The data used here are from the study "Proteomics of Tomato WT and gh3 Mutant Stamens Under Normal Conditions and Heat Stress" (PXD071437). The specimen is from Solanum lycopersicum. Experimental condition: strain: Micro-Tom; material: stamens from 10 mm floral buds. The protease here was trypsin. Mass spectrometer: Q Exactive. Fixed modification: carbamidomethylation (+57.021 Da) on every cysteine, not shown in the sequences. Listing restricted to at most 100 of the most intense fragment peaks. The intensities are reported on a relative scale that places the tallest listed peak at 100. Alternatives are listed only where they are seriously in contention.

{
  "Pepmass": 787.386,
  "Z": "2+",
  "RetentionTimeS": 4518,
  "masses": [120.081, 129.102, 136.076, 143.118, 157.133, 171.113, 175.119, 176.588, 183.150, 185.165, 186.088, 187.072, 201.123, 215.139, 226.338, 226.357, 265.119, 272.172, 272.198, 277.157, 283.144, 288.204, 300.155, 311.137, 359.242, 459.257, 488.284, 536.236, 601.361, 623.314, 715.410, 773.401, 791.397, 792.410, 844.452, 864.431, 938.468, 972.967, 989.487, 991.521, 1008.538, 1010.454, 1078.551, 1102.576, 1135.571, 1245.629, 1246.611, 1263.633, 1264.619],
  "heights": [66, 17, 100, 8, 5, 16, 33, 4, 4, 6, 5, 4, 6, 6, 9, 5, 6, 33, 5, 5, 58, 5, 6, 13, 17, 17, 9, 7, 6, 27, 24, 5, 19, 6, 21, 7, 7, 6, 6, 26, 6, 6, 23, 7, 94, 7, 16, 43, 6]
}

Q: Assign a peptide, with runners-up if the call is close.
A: YFQGSFENLEAIR
Conf.: very strong, 99%

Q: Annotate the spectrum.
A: y1 at 175.119, y2 at 288.204, y3 at 359.242, y4 at 488.284, y5 at 601.361, y6 at 715.410, y7 at 844.452, y8 at 991.521, y9 at 1078.551, y10 at 1135.571, y11 at 1263.633, b2 at 311.137, y11-18 at 1245.629, y11-17 at 1246.611, y11-18^2+ at 623.314, a2 at 283.144, internal-QG at 186.088, imm. F at 120.081, imm. Y at 136.076

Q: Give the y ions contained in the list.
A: y1, y2, y3, y4, y5, y6, y7, y8, y9, y10 and y11.

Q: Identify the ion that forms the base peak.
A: The ion observed at m/z 136.076 is imm. Y. It represents the immonium ion of tyrosine.

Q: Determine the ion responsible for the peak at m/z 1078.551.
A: The identity of the m/z 1078.551 peak is y9: the last 9 residues (SFENLEAIR), charge 1+.

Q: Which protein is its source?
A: indole-3-glycerol-phosphate synthase (A0A3Q7GED7), residues 235 to 247.